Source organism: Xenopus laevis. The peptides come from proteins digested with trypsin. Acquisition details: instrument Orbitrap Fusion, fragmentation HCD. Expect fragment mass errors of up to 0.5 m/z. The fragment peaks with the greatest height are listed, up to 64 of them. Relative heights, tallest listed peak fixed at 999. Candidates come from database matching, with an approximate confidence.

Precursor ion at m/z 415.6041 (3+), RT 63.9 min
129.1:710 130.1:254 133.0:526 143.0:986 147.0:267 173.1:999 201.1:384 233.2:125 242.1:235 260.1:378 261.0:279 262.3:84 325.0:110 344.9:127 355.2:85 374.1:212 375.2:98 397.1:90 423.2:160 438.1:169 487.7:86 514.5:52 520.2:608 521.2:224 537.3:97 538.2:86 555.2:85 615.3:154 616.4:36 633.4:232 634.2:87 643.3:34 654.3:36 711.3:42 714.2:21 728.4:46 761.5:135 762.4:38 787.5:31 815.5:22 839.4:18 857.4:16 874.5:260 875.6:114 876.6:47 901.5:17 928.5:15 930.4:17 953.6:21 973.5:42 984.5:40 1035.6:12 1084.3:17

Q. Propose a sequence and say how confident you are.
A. AVTVLKLPYLK
Estimated probability: 0.99

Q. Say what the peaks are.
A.
y1-H2O	129.1
a2	143.0
y1	147.0
y2	260.1
y3	423.2
y7^2+	438.1
y8^2+	487.7
y4	520.2
y4 13C	521.2
y5	633.4
y5 13C	634.2
y6	761.5
y6 13C	762.4
y7	874.5
y7 13C	875.6
y8	973.5